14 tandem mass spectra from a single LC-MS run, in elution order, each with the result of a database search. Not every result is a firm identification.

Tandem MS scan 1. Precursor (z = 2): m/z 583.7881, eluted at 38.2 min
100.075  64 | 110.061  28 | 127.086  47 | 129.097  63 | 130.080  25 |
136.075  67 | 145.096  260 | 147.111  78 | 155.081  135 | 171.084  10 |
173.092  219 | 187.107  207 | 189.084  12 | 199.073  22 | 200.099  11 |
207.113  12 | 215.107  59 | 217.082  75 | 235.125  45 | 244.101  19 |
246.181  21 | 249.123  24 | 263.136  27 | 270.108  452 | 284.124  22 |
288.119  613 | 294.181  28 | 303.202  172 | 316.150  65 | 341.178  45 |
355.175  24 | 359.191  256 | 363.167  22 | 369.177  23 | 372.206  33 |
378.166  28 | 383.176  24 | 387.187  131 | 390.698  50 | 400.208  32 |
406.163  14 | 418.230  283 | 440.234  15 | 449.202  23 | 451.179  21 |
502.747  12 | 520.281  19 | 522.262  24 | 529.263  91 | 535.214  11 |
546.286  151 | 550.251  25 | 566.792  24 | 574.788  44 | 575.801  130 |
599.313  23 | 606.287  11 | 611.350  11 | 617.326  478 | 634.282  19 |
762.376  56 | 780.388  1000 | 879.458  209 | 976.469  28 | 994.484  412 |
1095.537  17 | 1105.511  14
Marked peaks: immonium Y at 136.075 | a2 at 145.096 | y1 at 147.111 | b2-18 at 155.081 | b2 at 173.092 | internal TD-18 at 199.073 | internal TD at 217.082 | y2 at 246.181 | b3-18 at 270.108 | b3 at 288.119 | y3 at 303.202 | internal TDV at 316.150 | a4 at 359.191 | internal YAQ at 363.167 | b4-18 at 369.177 | internal DVY at 378.166 | b4 at 387.187 | y7^2 at 390.698 | y4 at 418.230 | y8^2 at 440.234 | internal DVYA at 449.202 | y5-17 at 529.263 | y5 at 546.286 | b5 at 550.251 | precursor-18^2 at 574.788 | y6 at 617.326 | y7 at 780.388 | y8 at 879.458 | y9-18 at 976.469 | y9 at 994.484 | y10 at 1095.537
Candidate: ATDVYAQN(+0.98)GVK [0.99]
Chemical formula: C50H79N13O19; Theoretical neutral mass: 1165.5615 Da; Error: +0.1 ppm; Backbone bonds with an ion: 10 of 10; Neutral mass: 1165.562 Da

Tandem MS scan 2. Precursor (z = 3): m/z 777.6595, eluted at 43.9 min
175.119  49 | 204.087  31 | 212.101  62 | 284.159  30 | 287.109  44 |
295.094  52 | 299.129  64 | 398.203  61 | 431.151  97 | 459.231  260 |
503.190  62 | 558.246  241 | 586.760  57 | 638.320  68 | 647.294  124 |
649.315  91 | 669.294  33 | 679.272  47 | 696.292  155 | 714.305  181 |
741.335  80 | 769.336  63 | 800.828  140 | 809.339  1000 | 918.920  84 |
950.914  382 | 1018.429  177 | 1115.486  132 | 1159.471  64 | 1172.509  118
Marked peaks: y1 at 175.119 | internal P(+15.99)GL at 284.159 | b5 at 431.151 | y4 at 459.231 | internal P(+15.99)GQM(+15.99)G at 503.190 | y11^2 at 558.246 | y12^2 at 586.760 | y6 at 647.294 | b8-18 at 696.292 | b8 at 714.305 | y16-17^2 at 800.828 | y16^2 at 809.339 | y19-64^2 at 918.920 | y19^2 at 950.914 | y10 at 1018.429 | y11 at 1115.486 | b12 at 1159.471 | y12 at 1172.509
Candidate: GNDGSP(+15.99)GLP(+15.99)GQM(+15.99)GPP(+15.99)GSNGMP(+15.99)GNR [0.35]
Neutral mass: 2329.957 Da

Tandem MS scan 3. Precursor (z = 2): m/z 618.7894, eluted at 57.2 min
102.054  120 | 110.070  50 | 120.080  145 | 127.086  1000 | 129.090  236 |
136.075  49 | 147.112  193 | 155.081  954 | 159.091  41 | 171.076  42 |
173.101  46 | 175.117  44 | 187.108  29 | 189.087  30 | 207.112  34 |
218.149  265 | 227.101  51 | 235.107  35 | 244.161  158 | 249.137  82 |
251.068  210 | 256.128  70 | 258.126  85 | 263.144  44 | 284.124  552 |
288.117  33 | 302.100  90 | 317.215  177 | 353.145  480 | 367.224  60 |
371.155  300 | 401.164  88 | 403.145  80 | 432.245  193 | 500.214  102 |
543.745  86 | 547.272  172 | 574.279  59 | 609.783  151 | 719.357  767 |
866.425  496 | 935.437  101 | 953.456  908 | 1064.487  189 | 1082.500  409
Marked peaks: immonium E at 102.054 | immonium F at 120.080 | a2 at 127.086 | y1 at 147.112 | b2 at 155.081 | internal SF-28 at 207.112 | y2 at 218.149 | internal SF at 235.107 | a3 at 256.128 | b3 at 284.124 | internal AES at 288.117 | internal ADD at 302.100 | y3 at 317.215 | b4-18 at 353.145 | b4 at 371.155 | internal ADDV at 401.164 | internal TADD at 403.145 | y4 at 432.245 | b5-18 at 500.214 | y5 at 547.272 | precursor-18^2 at 609.783 | y7 at 719.357 | y8 at 866.425 | y9-18 at 935.437 | y9 at 953.456 | y10-18 at 1064.487 | y10 at 1082.500
Candidate: (+26.02)-GAESFTADDVAK [0.85]
Theoretical neutral mass: 1235.5670 Da; Error: -2.2 ppm; Backbone bonds with an ion: 9 of 11; Neutral mass: 1235.564 Da

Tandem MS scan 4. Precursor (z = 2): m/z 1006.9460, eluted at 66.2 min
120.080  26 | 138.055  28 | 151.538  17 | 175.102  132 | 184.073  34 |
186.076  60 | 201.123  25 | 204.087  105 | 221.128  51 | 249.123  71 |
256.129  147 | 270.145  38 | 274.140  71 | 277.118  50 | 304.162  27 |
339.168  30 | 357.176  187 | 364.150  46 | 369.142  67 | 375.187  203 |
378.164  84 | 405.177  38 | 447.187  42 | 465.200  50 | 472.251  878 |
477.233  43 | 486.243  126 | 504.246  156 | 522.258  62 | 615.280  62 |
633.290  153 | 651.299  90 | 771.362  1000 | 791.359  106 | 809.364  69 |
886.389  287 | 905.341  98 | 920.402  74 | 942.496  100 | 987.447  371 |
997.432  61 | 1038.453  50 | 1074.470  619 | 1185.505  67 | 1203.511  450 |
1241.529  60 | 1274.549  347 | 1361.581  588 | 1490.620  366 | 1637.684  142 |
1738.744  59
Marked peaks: immonium F at 120.080 | internal VT at 201.123 | internal TF-28 at 221.128 | internal TF at 249.123 | b3-18 at 256.129 | b3 at 274.140 | internal FE at 277.118 | y2 at 304.162 | b4-18 at 357.176 | internal FES at 364.150 | b4 at 375.187 | internal TFE at 378.164 | internal TFES at 465.200 | y4 at 472.251 | internal VTFE at 477.233 | b5-18 at 504.246 | b5 at 522.258 | b6-18 at 633.290 | b6 at 651.299 | y7 at 771.362 | b8-18 at 791.359 | b8 at 809.364 | y8 at 886.389 | b9-18 at 920.402 | y9 at 987.447 | precursor-18^2 at 997.432 | y10 at 1074.470 | y11-18 at 1185.505 | y11 at 1203.511 | b12 at 1241.529 | y12 at 1274.549 | y13 at 1361.581 | y14 at 1490.620 | b16 at 1637.684 | y16 at 1738.744
Candidate: SSVTFESAESTDPSDPAER at M+1 [0.99]
Chemical formula: C82H126N22O37; Theoretical neutral mass: 2010.8654 Da; Backbone bonds with an ion: 13 of 18; Neutral mass: 2011.877 Da (M+1 peak)

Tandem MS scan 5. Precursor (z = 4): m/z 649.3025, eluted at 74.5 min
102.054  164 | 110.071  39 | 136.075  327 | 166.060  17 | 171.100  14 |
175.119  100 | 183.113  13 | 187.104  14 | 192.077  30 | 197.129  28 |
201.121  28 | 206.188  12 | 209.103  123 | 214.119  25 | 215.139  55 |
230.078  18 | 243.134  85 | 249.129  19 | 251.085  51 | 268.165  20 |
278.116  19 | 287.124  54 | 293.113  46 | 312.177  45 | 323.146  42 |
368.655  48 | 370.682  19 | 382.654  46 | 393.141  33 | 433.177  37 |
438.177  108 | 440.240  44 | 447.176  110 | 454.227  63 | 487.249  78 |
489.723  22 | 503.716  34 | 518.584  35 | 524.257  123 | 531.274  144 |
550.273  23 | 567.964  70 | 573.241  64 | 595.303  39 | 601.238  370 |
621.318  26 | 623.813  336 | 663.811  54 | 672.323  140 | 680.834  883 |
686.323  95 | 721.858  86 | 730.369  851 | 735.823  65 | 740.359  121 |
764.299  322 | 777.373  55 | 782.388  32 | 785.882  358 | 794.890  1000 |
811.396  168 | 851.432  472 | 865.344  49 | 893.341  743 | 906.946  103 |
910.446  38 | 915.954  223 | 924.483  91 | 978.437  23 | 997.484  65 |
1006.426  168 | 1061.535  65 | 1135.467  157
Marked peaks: immonium E at 102.054 | immonium H at 110.071 | immonium Y at 136.075 | y1 at 175.119 | b2 at 209.103 | internal VN at 214.119 | internal EI-28 at 215.139 | internal ND at 230.078 | internal EI at 243.134 | internal YE at 293.113 | y2 at 312.177 | b3 at 323.146 | y5^2 at 370.682 | b6^2 at 382.654 | internal NDY at 393.141 | b4 at 438.177 | y3 at 440.240 | b7^2 at 447.176 | y11^3 at 454.227 | y12^3 at 487.249 | b8^2 at 503.716 | y8^2 at 531.274 | a5 at 573.241 | y9^2 at 595.303 | b5 at 601.238 | y10^2 at 623.813 | y11-17^2 at 672.323 | y11^2 at 680.834 | y12-17^2 at 721.858 | y12^2 at 730.369 | y5 at 740.359 | b6 at 764.299 | y13-18^2 at 785.882 | y13^2 at 794.890 | y6 at 811.396 | y14^2 at 851.432 | a7 at 865.344 | b7 at 893.341 | y15-18^2 at 906.946 | y15^2 at 915.954 | y7 at 924.483 | a8 at 978.437 | y16^2 at 997.484 | b8 at 1006.426 | y8 at 1061.535 | b9 at 1135.467
Candidate: AHNDYYEIEVNGQHLAHYQHR [0.99]
Chemical formula: C114H160N36O35; Theoretical neutral mass: 2593.1847 Da; Error: -1.5 ppm; Backbone bonds with an ion: 18 of 20; Neutral mass: 2593.181 Da

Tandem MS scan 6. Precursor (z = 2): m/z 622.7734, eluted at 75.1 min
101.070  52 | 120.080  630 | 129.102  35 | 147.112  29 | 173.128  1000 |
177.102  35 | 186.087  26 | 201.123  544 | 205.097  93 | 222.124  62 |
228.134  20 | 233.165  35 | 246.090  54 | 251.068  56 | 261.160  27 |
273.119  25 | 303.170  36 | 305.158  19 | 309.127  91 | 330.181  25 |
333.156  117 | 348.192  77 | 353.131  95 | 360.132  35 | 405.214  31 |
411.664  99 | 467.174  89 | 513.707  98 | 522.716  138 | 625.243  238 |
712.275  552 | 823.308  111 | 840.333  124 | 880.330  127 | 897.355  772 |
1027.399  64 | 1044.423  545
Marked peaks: immonium Q at 101.070 | immonium F at 120.080 | y1-18 at 129.102 | y1 at 147.112 | a2 at 173.128 | internal FG-28 at 177.102 | internal GQ at 186.087 | b2 at 201.123 | internal FG at 205.097 | internal LF-28 at 233.165 | internal LF at 261.160 | internal GQS at 273.119 | b3-18 at 330.181 | internal FGQ at 333.156 | b3 at 348.192 | y3 at 353.131 | b4 at 405.214 | y8-18^2 at 411.664 | y4 at 467.174 | y10-18^2 at 513.707 | y10^2 at 522.716 | y6 at 625.243 | y7 at 712.275 | y8-17 at 823.308 | y8 at 840.333 | y9-17 at 880.330 | y9 at 897.355 | y10-17 at 1027.399 | y10 at 1044.423
Candidate: SLFGQSGTNC(+45.99)GK [0.99]
Chemical formula: C50H81N15O18S2; Theoretical neutral mass: 1243.5325 Da; Error: -0.2 ppm; Backbone bonds with an ion: 8 of 11; Neutral mass: 1243.532 Da

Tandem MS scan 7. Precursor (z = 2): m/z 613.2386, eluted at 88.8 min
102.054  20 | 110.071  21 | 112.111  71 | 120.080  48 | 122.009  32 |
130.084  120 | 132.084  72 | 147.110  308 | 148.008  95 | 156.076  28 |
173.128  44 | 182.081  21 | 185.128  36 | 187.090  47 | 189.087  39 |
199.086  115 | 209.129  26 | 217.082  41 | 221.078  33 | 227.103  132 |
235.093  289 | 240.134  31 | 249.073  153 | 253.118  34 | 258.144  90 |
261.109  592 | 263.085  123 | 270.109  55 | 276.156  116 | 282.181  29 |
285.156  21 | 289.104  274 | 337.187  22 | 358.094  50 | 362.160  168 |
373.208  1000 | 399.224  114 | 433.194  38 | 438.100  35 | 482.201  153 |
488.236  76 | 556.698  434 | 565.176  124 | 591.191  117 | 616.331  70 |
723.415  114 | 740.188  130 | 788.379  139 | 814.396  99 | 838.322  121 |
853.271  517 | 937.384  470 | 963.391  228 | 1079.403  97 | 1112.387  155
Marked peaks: -
Candidate: unassigned
Neutral mass: 1224.463 Da

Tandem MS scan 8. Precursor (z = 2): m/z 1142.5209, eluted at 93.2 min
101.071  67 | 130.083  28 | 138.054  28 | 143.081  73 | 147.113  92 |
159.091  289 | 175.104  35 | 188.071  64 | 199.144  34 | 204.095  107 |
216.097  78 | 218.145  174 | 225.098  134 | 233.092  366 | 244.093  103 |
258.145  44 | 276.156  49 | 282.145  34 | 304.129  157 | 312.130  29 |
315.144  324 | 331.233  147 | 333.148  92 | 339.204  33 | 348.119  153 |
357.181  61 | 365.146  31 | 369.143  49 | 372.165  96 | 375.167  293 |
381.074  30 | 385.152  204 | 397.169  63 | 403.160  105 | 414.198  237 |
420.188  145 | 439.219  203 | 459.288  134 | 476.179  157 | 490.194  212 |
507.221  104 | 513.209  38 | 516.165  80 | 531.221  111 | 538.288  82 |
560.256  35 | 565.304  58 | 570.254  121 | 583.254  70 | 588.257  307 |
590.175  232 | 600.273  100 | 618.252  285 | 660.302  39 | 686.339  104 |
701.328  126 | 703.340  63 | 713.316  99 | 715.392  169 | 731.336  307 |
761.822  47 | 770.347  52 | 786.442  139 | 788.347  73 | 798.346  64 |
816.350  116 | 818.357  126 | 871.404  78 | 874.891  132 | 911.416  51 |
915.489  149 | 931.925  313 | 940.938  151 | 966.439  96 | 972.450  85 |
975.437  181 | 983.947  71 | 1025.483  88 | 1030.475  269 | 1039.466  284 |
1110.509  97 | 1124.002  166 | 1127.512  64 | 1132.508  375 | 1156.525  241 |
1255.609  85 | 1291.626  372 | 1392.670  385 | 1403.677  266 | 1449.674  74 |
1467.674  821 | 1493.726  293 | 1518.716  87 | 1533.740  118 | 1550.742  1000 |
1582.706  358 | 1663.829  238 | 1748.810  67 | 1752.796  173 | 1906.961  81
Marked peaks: immonium Q at 101.071 | y1 at 147.113 | immonium W at 159.091 | y2-18 at 258.145 | y2 at 276.156 | internal WQG at 372.165 | a3 at 375.167 | b3-18 at 385.152 | b3 at 403.160 | internal QGLD at 414.198 | y3 at 439.219 | b4-18 at 513.209 | b4 at 531.221 | y4 at 538.288 | y9-17^2 at 570.254 | b6 at 701.328 | b7-18 at 798.346 | b7 at 816.350 | y16-18^2 at 931.925 | y16^2 at 940.938 | y17-17^2 at 1025.483 | b10 at 1127.512 | y9 at 1156.525 | y10 at 1255.609 | y12-64 at 1403.677 | y12-18 at 1449.674 | y12 at 1467.674 | y13-64 at 1518.716 | y13 at 1582.706 | y15 at 1752.796
Candidate: DTWQGLDPDVNTM(+15.99)QQVYEK at M+1 [0.99]
Chemical formula: C98H147N25O36S; Theoretical neutral mass: 2282.0161 Da; Backbone bonds with an ion: 10 of 18; Neutral mass: 2283.027 Da (M+1 peak)

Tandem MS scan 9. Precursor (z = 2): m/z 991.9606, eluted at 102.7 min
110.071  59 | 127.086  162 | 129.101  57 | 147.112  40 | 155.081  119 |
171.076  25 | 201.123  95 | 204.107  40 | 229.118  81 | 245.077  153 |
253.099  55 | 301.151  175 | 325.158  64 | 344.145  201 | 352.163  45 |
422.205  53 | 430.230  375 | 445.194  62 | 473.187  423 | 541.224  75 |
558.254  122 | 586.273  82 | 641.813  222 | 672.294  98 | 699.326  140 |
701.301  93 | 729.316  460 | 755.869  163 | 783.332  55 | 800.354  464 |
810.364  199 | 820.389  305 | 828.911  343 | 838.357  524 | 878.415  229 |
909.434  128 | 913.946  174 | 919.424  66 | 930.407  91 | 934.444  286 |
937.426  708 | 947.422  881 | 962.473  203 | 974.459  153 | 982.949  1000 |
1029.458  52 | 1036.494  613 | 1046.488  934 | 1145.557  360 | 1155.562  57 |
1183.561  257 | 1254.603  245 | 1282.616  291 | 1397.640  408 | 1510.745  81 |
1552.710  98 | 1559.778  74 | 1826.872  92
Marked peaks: immonium H at 110.071 | y1-18 at 129.101 | y1 at 147.112 | a2 at 201.123 | b2 at 229.118 | internal DE at 245.077 | y3 at 301.151 | b3 at 344.145 | internal DHV at 352.163 | a4 at 445.194 | b4 at 473.187 | y5-17 at 541.224 | y5 at 558.254 | b5 at 586.273 | y12^2 at 641.813 | y6 at 672.294 | y13^2 at 699.326 | b6 at 701.301 | y7 at 729.316 | y14^2 at 755.869 | y8-17 at 783.332 | y8 at 800.354 | a7 at 810.364 | y15^2 at 820.389 | b7 at 838.357 | a8 at 909.434 | b8-18 at 919.424 | y17^2 at 934.444 | b8 at 937.426 | y9 at 947.422 | precursor-18^2 at 982.949 | y10-17 at 1029.458 | b9 at 1036.494 | y10 at 1046.488 | y11 at 1145.557 | a10 at 1155.562 | b10 at 1183.561 | b11 at 1254.603 | y12 at 1282.616 | y13 at 1397.640
Candidate: DLDEIDHVVFAGNQEN(-17.03)GK [0.65]
Neutral mass: 1981.907 Da

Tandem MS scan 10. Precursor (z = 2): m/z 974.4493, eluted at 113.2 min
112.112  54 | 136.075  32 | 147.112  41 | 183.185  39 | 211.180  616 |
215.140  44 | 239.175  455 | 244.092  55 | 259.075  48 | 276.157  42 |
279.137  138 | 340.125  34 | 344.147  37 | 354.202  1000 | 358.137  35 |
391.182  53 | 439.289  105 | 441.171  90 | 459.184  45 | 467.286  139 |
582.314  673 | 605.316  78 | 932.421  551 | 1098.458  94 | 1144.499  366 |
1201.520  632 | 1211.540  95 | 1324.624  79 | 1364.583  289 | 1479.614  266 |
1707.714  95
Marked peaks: immonium Y at 136.075 | y2-64 at 215.140 | b2 at 244.092 | y2 at 279.137 | b3-18 at 340.125 | b3 at 358.137 | b4-18 at 441.171 | b4 at 459.184 | y8 at 1098.458 | y9 at 1211.540 | y10 at 1324.624
Candidate: ENNTYLIYHDQFEM(+15.99)L at M+2 [0.90]
Chemical formula: C87H124N20O29S; Theoretical neutral mass: 1944.8564 Da; Backbone bonds with an ion: 7 of 14; Neutral mass: 1946.884 Da (M+2 peak)

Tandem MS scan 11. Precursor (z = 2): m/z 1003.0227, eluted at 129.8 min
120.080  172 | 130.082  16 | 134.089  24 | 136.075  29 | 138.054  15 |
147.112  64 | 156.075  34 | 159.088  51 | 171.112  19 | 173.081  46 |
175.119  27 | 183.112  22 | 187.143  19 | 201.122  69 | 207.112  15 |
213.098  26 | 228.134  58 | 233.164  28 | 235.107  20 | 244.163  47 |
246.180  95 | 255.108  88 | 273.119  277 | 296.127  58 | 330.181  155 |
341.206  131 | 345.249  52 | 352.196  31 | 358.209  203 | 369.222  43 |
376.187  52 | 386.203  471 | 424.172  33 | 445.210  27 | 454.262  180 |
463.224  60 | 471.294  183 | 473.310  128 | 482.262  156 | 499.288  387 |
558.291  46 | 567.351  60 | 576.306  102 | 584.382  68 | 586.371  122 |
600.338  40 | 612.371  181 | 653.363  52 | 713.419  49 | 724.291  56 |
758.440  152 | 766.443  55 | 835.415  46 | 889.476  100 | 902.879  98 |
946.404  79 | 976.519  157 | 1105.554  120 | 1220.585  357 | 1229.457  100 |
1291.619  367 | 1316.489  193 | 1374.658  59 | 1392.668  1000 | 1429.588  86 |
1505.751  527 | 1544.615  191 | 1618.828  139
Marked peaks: y1 at 147.112 | internal NL at 228.134 | y2 at 246.180 | b3-18 at 255.108 | b3 at 273.119 | y3 at 345.249 | a4 at 358.209 | b4 at 386.203 | a5 at 471.294 | y4 at 473.310 | b5-17 at 482.262 | b5 at 499.288 | b6 at 612.371 | b7 at 713.419 | y7 at 758.440 | b8-18 at 766.443 | y8 at 889.476 | y9 at 976.519 | y10 at 1105.554 | y11 at 1220.585 | y12 at 1291.619 | y13-18 at 1374.658 | y13 at 1392.668 | y14 at 1505.751 | y15 at 1618.828
Candidate: GTNLLITADESMGDIQVVK at M+1 [0.99]
Chemical formula: C85H146N22O31S; Theoretical neutral mass: 2003.0245 Da; Backbone bonds with an ion: 14 of 18; Neutral mass: 2004.031 Da (M+1 peak)

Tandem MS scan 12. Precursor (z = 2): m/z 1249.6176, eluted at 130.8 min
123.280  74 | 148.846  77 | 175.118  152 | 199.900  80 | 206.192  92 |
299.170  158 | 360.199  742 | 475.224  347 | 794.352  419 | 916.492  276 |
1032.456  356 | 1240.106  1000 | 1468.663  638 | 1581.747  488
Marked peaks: y1 at 175.118 | b3 at 299.170 | y3 at 360.199 | y4 at 475.224 | y7 at 794.352 | b10 at 916.492 | y9 at 1032.456 | precursor-18^2 at 1240.106 | y13 at 1468.663 | y14 at 1581.747
Candidate: ALNYGGIGAVIGHEITHGFDDQGR at M+1 [0.90]
Chemical formula: C109H165N33O35; Theoretical neutral mass: 2496.2146 Da; Backbone bonds with an ion: 8 of 23; Neutral mass: 2497.221 Da (M+1 peak)

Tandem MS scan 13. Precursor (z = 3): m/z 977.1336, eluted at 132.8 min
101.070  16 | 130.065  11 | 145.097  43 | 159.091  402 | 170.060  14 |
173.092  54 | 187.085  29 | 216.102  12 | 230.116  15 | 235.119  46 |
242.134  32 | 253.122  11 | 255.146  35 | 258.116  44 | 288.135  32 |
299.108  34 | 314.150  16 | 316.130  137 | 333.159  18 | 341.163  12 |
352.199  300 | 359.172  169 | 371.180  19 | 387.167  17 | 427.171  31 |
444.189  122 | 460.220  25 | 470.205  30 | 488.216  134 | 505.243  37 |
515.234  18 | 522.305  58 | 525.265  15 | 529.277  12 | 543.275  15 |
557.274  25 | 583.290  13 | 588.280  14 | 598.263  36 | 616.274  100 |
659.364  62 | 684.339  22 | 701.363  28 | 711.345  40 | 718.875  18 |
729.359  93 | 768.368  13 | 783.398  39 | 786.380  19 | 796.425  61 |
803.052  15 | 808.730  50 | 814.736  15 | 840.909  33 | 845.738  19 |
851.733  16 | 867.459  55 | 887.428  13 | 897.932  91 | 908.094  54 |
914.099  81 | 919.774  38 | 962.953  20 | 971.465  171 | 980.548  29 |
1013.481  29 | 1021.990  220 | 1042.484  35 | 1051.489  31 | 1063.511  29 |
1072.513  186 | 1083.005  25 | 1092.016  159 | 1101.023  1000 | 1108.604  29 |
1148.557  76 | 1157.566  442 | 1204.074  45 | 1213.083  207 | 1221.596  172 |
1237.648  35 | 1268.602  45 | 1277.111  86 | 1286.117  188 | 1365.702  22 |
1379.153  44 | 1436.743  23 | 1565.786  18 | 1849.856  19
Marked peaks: immonium Q at 101.070 | a2 at 145.097 | immonium W at 159.091 | b2 at 173.092 | internal PH at 235.119 | y2 at 255.146 | internal WE-28 at 288.135 | internal WE at 316.130 | b3-18 at 341.163 | y3 at 352.199 | b3 at 359.172 | internal AWE at 387.167 | internal WEQ at 444.189 | a4 at 460.220 | b4-18 at 470.205 | b4 at 488.216 | y5 at 522.305 | internal WEQL at 557.274 | a5 at 588.280 | b5-18 at 598.263 | b5 at 616.274 | y6 at 659.364 | a6 at 701.363 | b6-18 at 711.345 | y13^2 at 718.875 | b6 at 729.359 | b7-18 at 768.368 | y14^2 at 783.398 | b7 at 786.380 | y7 at 796.425 | y15^2 at 840.909 | y8 at 867.459 | b8 at 887.428 | y16^2 at 897.932 | y24^3 at 919.774 | y17-17^2 at 962.953 | y17^2 at 971.465 | y9 at 980.548 | y18-17^2 at 1013.481 | y18^2 at 1021.990 | y19-18^2 at 1063.511 | y19^2 at 1072.513 | y20-18^2 at 1092.016 | y20^2 at 1101.023 | y10 at 1108.604 | y21-18^2 at 1148.557 | y21^2 at 1157.566 | y22-17^2 at 1213.083 | y22^2 at 1221.596 | y11 at 1237.648 | y23-18^2 at 1277.111 | y23^2 at 1286.117 | y12 at 1365.702 | y24^2 at 1379.153 | y13 at 1436.743 | y14 at 1565.786
Candidate: TAWEQLGTTFNDEAQQ(+0.98)QLAHHGLPHV [0.90]; or TAWEQLGTTFNDEAQ(+0.98)QQLAHHGLPHV [0.05]
Same sequence; the site is what is uncertain.
Chemical formula: C129H189N37O42; Theoretical neutral mass: 2928.3791 Da; Error: -0.0 ppm; Backbone bonds with an ion: 22 of 25; Neutral mass: 2928.379 Da

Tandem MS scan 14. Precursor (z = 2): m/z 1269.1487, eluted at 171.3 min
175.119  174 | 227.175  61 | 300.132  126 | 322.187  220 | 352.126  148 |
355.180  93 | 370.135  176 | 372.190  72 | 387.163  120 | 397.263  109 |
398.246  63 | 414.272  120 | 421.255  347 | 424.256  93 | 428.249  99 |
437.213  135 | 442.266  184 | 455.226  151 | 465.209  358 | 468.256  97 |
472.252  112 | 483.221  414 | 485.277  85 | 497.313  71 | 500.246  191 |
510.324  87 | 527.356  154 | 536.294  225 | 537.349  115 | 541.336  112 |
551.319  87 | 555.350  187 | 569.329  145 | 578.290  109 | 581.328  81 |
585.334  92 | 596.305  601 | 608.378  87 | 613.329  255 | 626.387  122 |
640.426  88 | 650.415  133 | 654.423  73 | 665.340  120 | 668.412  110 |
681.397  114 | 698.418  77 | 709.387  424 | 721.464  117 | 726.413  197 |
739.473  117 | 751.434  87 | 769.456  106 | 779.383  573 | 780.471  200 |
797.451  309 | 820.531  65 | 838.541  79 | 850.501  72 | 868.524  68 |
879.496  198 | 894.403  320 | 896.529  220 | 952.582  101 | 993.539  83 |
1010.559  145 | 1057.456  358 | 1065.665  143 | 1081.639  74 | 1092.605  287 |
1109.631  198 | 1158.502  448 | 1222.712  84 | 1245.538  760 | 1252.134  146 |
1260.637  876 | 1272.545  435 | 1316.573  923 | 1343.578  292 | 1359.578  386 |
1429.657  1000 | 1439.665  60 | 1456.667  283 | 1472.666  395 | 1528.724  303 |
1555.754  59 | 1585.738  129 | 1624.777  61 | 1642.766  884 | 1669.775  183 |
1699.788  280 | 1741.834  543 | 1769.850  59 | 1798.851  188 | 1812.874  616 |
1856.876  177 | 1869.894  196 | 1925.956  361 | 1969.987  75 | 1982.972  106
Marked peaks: y1 at 175.119 | y2 at 322.187 | y3 at 421.255 | a6 at 541.336 | b6-18 at 551.319 | b6 at 569.329 | b8-18 at 751.434 | b8 at 769.456 | b9-18 at 850.501 | b9 at 868.524 | y7 at 894.403 | y8 at 1057.456 | b11 at 1081.639 | y9 at 1158.502 | precursor-17^2 at 1260.637 | y10 at 1272.545 | y11 at 1343.578 | y12-17 at 1439.665 | y12 at 1456.667 | y13 at 1555.754 | y14 at 1669.775
Candidate: LGN(+0.98)GLLLSVNVLANTYDNEDVFR [0.98]
Chemical formula: C112H177N29O38; Theoretical neutral mass: 2536.2809 Da; Error: +0.8 ppm; Backbone bonds with an ion: 13 of 22; Neutral mass: 2536.283 Da

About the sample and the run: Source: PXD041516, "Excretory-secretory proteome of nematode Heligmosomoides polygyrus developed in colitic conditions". Species sampled: Heligmosomoides polygyrus bakeri. Recorded for this sample: material: excretory-secretory products; time: L4 stage (6 days post infection). Cleavage enzyme: trypsin. Instrument = LTQ Orbitrap Elite.